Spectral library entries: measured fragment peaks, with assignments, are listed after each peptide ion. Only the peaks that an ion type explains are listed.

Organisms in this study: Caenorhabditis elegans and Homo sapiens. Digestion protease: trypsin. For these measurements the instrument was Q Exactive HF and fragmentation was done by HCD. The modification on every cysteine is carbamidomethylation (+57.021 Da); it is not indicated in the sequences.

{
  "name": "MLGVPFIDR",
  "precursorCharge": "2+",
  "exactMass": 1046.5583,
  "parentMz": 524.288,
  "mz": [86.0971,104.0536,120.0811,169.1343,175.1192,197.1286,217.1370,245.1313,261.1581,302.1529,324.1803,630.3270,647.3513,803.4442],
  "intensity": [240,71,999,54,98,49,174,134,14,116,19,22,188,90],
  "label": ["imm L/I","imm M","imm F","VP-CO internal","y1","VP internal","a2","b2","FI internal","b3","y5 2+","y5-NH3","y5","y7"]
}
Confidence: fairly confident, 85%

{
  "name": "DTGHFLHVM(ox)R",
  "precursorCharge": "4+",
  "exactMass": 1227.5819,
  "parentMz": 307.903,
  "mz": [86.0971,88.0400,110.0717,120.0811,158.0923,175.1193,189.0866,211.1137,247.6452,258.1563,279.6435,304.1844,319.1687,322.1544,336.1850,338.1766,342.1549,357.2247,377.7219,398.2197,409.7199,421.2233,494.2853,558.2789,607.3709,754.4382],
  "intensity": [999,382,871,305,59,288,85,60,330,313,197,87,81,94,73,227,110,426,96,55,87,142,197,79,66,48],
  "label": ["imm L/I","a1","imm H","imm F","y1-NH3","y1","a2","y3 2+","y4-CH4SO 2+","y2-CH4SO","y4 2+","y5-CH4SO 2+","y7 3+","y2","y5 2+","y8 3+","GHF internal","y3-CH4SO","y6-CH4SO 2+","HFL internal","y6 2+","y3","y4-CH4SO","y4","y5-CH4SO","y6-CH4SO"]
}
Confidence: confident, 99%

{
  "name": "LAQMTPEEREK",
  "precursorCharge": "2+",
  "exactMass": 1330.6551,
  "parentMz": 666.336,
  "mz": [101.0715,102.0552,129.1026,130.0865,147.1130,157.1335,185.1286,258.1434,313.1872,394.2005,565.2657,565.7639,787.3973,888.4447,1019.4825],
  "intensity": [510,150,613,355,750,266,248,199,518,180,189,252,999,420,460],
  "label": ["imm Q","imm E","y1-H2O","y1-NH3","y1","a2","b2","y2-H2O","b3","y6 2+","y9-H2O 2+","y9-NH3 2+","y6","y7","y8"]
}
Confidence: confident, 99%

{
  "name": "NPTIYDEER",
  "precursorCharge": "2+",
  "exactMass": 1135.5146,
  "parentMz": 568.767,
  "mz": [84.0451,86.0971,102.0555,136.0758,158.0927,175.1192,184.1084,195.0768,212.1040,295.1409,304.1632,433.2037,548.2314,711.2961,806.3708,824.3787,925.4252],
  "intensity": [174,999,501,549,127,852,191,193,253,225,275,354,280,901,259,425,303],
  "label": ["imm E-H2O","imm L/I","imm E","imm Y","y1-NH3","y1","a2","b2-NH3","b2","b3-H2O","y2","y3","y4","y5","y6-H2O","y6","y7"]
}
Confidence: confident, 99%